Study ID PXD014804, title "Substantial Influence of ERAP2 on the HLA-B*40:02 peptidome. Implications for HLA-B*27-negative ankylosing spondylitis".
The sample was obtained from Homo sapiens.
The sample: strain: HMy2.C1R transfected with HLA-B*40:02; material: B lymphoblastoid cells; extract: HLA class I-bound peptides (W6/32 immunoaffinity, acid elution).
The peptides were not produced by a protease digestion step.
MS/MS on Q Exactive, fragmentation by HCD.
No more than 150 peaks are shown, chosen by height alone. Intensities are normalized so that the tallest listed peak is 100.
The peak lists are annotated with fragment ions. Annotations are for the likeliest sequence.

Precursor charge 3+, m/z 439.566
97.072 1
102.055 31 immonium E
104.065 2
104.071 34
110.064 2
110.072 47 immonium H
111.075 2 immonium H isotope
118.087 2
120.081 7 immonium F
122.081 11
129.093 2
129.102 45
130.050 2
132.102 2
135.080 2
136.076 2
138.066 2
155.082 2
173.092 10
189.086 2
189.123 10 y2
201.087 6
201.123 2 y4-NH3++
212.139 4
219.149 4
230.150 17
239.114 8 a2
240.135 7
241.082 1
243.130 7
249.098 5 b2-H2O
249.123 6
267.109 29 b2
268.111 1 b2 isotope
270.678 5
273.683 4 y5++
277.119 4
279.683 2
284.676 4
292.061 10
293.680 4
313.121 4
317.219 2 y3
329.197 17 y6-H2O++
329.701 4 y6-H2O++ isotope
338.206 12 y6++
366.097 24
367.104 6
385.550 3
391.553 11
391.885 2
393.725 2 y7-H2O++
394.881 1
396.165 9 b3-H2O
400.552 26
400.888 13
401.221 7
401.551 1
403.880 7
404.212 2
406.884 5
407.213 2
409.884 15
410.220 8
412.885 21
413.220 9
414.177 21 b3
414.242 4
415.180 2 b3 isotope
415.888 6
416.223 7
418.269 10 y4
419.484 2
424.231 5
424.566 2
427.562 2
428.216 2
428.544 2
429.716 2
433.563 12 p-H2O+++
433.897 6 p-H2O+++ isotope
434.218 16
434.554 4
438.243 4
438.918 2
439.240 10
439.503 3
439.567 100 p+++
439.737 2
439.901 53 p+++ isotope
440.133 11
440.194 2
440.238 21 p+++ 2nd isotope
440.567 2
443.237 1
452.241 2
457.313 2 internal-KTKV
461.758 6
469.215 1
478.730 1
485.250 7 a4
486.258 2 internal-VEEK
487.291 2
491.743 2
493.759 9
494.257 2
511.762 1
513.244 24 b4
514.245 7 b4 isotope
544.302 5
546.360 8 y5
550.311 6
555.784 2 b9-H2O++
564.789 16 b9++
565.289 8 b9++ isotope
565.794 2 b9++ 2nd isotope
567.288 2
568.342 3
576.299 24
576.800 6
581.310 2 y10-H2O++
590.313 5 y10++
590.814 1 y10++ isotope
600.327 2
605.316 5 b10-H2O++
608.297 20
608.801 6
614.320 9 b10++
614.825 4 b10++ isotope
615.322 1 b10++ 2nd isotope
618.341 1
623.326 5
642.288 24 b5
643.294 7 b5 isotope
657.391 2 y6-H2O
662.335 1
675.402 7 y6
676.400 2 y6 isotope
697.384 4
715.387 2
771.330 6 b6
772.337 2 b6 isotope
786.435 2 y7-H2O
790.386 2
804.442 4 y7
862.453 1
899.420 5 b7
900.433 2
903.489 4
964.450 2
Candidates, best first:
- HEFVEEKTKVA (very strong, 99%)
Modified residues: none
Chemical formula: C59H93N15O19
Calculated mass: 1315.6772 Da
Backbone bonds with an ion: 10 of 10
Stretches of unproven order: none